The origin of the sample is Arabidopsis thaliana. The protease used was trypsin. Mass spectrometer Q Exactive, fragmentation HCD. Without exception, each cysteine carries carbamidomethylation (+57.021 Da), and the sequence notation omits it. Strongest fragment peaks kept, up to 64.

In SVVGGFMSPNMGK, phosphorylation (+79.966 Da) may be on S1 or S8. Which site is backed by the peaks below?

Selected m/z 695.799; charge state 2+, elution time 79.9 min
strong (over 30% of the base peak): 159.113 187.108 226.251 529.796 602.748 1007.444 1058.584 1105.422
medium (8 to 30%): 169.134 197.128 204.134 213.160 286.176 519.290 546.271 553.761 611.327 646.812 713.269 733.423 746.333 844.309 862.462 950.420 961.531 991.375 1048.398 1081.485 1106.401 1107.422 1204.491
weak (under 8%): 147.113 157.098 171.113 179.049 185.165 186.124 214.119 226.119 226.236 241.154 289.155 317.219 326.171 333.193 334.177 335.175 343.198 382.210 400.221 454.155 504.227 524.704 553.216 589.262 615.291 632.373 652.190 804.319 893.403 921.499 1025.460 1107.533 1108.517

On the basis of y11 2+ at 602.748, y10 at 1105.422 and y11 at 1204.491, the site that fits is S8, not S1. The position is S8, as in SVVGGFMS[Phospho]PNMGK.

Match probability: 99%
Fragment matches: 187.108 -> b2, 159.113 -> a2, 1105.422 -> y10, 1007.444 -> y10-H3PO4, 602.748 -> y11 2+, 546.271 -> y5, 204.134 -> y2, 1204.491 -> y11, 746.333 -> y7-H3PO4, 286.176 -> b3, 553.761 -> y11-H3PO4 2+, 1048.398 -> y9, 844.309 -> y7, 713.269 -> y6, 950.420 -> y9-H3PO4, 991.375 -> y8, 646.812 -> precursor-H3PO4 2+, 615.291 -> y6-H3PO4, 214.119 -> int. VGG, 553.216 -> y10 2+, 893.403 -> y8-H3PO4, 343.198 -> b4, 335.175 -> y3, 147.113 -> y1, 504.227 -> y10-H3PO4 2+, 524.704 -> y9 2+, 157.098 -> int. VG, 400.221 -> b5, 382.210 -> b5-H2O, 186.124 -> y2-H2O